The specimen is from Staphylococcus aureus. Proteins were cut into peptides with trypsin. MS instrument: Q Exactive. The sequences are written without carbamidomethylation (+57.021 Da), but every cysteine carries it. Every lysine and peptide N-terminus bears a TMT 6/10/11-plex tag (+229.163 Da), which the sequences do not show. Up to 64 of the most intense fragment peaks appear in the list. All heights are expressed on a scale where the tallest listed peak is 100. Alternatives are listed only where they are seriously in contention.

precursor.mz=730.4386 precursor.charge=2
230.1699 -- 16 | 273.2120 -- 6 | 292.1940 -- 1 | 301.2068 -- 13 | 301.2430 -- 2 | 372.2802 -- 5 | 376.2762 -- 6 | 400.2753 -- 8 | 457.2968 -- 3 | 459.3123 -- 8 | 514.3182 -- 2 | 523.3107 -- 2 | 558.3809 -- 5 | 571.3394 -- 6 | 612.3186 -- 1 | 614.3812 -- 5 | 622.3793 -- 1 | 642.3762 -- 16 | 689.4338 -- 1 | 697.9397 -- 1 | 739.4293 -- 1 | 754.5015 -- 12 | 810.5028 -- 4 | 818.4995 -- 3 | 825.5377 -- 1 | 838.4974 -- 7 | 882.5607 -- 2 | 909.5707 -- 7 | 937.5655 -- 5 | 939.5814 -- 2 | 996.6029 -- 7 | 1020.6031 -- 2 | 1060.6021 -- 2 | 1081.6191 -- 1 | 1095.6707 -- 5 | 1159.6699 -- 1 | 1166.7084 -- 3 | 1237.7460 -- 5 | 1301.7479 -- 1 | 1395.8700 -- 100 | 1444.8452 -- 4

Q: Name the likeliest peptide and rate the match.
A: AVGGGAPVVM(ox)K (firm)

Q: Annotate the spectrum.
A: 376.2762 [y1+]; 523.3107 [y2+]; 622.3793 [y3+]; 818.4995 [y5+]; 1060.6021 [y9+]; 1159.6699 [y10+]; 301.2068 [b1+]; 400.2753 [b2+]; 457.2968 [b3+]; 514.3182 [b4+]; 571.3394 [b5+]; 642.3762 [b6+]; 739.4293 [b7+]; 838.4974 [b8+]; 937.5655 [b9+]; 459.3123 [y2-CH4SO+]; 558.3809 [y3-CH4SO+]; 754.5015 [y5-CH4SO+]; 825.5377 [y6-CH4SO+]; 882.5607 [y7-CH4SO+]; 939.5814 [y8-CH4SO+]; 996.6029 [y9-CH4SO+]; 1095.6707 [y10-CH4SO+]; 1020.6031 [b10-CH4SO+]; 273.2120 [a1+]; 372.2802 [a2+]; 614.3812 [a6+]; 810.5028 [a8+]; 909.5707 [a9+]; 230.1699 [cleaved tag]

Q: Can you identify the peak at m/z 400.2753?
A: m/z 400.2753 is identified as b2+, representing the first 2 residues (AV), charge 1+.